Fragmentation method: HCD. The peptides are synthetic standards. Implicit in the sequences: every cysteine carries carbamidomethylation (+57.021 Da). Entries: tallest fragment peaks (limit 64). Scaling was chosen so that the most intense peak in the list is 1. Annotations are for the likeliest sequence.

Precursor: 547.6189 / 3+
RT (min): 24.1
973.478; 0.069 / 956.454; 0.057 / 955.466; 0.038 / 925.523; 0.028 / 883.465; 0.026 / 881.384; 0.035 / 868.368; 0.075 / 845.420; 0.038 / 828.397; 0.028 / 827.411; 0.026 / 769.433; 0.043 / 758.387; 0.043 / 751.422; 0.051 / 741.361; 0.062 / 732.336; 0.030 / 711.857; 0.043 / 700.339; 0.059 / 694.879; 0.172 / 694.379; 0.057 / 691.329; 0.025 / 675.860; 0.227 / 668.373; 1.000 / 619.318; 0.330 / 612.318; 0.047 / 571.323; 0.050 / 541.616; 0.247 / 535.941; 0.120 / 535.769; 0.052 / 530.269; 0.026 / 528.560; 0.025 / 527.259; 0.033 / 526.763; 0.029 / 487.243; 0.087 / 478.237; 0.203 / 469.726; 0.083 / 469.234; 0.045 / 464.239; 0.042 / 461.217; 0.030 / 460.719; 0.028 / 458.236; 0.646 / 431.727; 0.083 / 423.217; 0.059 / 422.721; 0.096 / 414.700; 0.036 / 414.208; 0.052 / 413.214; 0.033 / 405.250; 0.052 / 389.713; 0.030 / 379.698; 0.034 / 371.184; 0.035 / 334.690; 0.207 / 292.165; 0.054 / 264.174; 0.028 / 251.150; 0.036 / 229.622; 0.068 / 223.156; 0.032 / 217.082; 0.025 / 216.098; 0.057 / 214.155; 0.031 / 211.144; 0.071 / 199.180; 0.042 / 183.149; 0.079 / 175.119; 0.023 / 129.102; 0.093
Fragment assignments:
y1	175.119
y4	458.236
y4^2+	229.622
y5	571.323
y6	668.373
y6^2+	334.690
y8	883.465
b6	758.387
b6^2+	379.698
b7	845.420
b7^2+	423.217
b8	973.478
b8^2+	487.243
b9^2+	535.769
y7-H2O^2+	389.713
b5-NH3	612.318
b6-NH3	741.361
b6-NH3^2+	371.184
b7-H2O	827.411
b7-NH3	828.397
b7-H2O^2+	414.208
b7-NH3^2+	414.700
b8-H2O	955.466
b8-NH3	956.454
b8-H2O^2+	478.237
b9-H2O^2+	526.763
b9-NH3^2+	527.259
a2	214.155
parent-H2O^3+	541.616
int. PL-CO	183.149
int. PL	211.144
int. SQ	216.098
int. ES	217.082
Interpretation: QLKQMESQPLPGER
Confidence in the match: fairly high, 90%
Mods: none
Mass error: -0.2 ppm
Matched intensity: 63%
Cleavages seen: 6 of 13
Neutral mass: 1639.835 Da
Order not fixed by the main ion series: Q1-E6, P11-E13